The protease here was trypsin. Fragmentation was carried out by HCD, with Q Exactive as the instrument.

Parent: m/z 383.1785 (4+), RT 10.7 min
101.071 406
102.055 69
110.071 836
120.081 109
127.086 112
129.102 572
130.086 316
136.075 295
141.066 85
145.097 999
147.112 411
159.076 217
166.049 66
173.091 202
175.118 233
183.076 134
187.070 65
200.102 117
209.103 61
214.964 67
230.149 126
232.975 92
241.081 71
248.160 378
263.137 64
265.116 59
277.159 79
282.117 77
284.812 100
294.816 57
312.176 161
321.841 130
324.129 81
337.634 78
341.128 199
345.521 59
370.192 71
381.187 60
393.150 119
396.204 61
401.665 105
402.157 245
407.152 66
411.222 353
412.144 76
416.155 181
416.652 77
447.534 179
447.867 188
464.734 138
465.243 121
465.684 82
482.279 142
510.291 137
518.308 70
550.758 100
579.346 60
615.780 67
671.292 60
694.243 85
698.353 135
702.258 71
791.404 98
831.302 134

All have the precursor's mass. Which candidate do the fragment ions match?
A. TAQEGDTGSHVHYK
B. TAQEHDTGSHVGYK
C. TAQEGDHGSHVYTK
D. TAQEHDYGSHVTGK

Option C, TAQEGDHGSHVYTK. b and y ions matched in the spectrum: 4 for A, 3 for B, 9 for C and 3 for D.

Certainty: secure, 99%
Ion assignments: Q immonium (101.071), E immonium (102.055), H immonium (110.071), y1-H2O (129.102), y1-NH3 (130.086), Y immonium (136.075), a2 (145.097), y1 (147.112), int(EG-CO) (159.076), b2 (173.091), int(EG) (187.070), int(AQ) (200.102), y2-H2O (230.149), y2 (248.160), int(VY) (263.137), int(YT) (265.116), int(HGS) (282.117), int(GSHV) (381.187), y7^2 (396.204), y3 (411.222), y8^2 (464.734), y4 (510.291), y10^2 (550.758), y7 (791.404)